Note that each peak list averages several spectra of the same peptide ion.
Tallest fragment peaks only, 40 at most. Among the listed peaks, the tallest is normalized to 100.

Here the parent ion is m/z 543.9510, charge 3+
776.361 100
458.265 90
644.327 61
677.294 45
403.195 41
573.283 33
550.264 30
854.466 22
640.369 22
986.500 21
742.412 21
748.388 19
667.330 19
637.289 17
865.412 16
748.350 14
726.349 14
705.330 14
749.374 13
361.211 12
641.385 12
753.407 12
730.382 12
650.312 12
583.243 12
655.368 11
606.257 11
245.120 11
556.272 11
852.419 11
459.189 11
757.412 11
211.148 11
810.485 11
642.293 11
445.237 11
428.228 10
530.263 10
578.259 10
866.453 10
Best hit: AFYSHAVPLADPVSR
Confidence in the match: very high, 99%
Also possible: nothing close
Modifications: none; Formula: C75H112N20O21; Calculated monoisotopic mass: 1628.8311 Da; Explained intensity: 53%; Stretches of unproven order: A1-H5, V13-R15
Annotated peaks: 245.120: y2-NH3, 361.211: y3, 458.265: y4, 459.189: internal-YSHA, 556.272: y5-NH3, 573.283: y5, 578.259: a5, 606.257: b5, 644.327: y6, 677.294: b6, 757.412: y7, 776.361: b7, 854.466: y8, 986.500: b9

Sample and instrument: Source organism: Zea mays. Fragmentation | CID.